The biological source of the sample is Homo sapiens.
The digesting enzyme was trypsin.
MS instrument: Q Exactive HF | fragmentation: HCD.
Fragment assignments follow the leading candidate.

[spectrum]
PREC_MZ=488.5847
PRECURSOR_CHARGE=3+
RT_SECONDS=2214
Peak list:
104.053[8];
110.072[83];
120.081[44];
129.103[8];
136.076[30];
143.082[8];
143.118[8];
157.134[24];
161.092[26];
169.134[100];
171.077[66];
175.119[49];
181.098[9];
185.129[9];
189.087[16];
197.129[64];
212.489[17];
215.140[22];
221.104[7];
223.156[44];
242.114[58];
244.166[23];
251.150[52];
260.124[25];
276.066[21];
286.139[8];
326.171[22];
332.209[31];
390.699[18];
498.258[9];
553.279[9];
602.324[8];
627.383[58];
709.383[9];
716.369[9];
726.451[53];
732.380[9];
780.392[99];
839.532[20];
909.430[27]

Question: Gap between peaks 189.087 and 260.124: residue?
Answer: The residue matching the gap of 71.037 is alanine (A), residue mass 71.037.

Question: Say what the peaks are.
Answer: {"y1": 175.119, "y3": 498.258, "y6": 780.392, "y6++": 390.699, "y7": 909.430, "y9++": 553.279, "b2": 189.087, "b3": 260.124, "b2-H2O": 171.077, "b3-H2O": 242.114, "a2": 161.092, "VP-CO internal": 169.134, "VP internal": 197.129, "PVE internal": 326.171, "immonium H": 110.072}

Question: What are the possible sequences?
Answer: TSAVPVEPGQWHR (confidence 0.99)

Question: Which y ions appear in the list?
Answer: y1, y3, y6, y7 and y9.